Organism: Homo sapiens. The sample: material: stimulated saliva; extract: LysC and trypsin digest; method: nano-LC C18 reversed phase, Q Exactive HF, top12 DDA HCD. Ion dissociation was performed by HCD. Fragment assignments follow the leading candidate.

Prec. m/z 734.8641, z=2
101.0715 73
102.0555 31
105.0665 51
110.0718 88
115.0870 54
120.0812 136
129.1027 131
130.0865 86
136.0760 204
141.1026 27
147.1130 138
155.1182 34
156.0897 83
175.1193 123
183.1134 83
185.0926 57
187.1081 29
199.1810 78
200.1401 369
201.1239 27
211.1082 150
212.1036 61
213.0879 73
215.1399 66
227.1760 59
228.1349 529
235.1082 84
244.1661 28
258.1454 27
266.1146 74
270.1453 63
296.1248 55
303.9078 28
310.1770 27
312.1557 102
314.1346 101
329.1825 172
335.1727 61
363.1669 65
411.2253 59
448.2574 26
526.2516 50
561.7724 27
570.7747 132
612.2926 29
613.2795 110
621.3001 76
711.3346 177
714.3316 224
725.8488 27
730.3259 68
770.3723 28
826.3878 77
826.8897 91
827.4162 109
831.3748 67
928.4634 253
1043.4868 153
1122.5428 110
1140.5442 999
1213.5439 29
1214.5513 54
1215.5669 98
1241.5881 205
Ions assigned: 147.1130 = y1 +K, 310.1770 = y2 +Y, 411.2253 = y3 +T, 526.2516 = y4 +D, 613.2795 = y5 +S, 714.3316 = y6 +T, 827.4162 = y7 +L, 928.4634 = y8 +T, 1043.4868 = y9 +D, 1140.5442 = y10 +P, 570.7747 = y10++, 1241.5881 = y11 +T, 621.3001 = y11++, 228.1349 = b2 +NL, 329.1825 = b3 +T, 129.1027 = y1-H2O, 130.0865 = y1-NH3, 1122.5428 = y10-H2O, 561.7724 = y10-H2O++, 612.2926 = y11-H2O++, 211.1082 = b2-NH3, 312.1557 = b3-NH3, 200.1401 = a2, 185.0926 = int. PD-CO, 213.0879 = int. PD, 215.1399 = int. LT, 296.1248 = int. TPD-H2O, 314.1346 = int. TPD, 136.0760 = imm. Y
Matches:
* NLTPDTLTSDTYK (confident)
PTMs: none
Molecular formula: C63H101N15O25
Mass error: +3.0 ppm
Species: Homo sapiens
Measured neutral mass: 1467.714 Da
Stretches of unproven order: N1-L2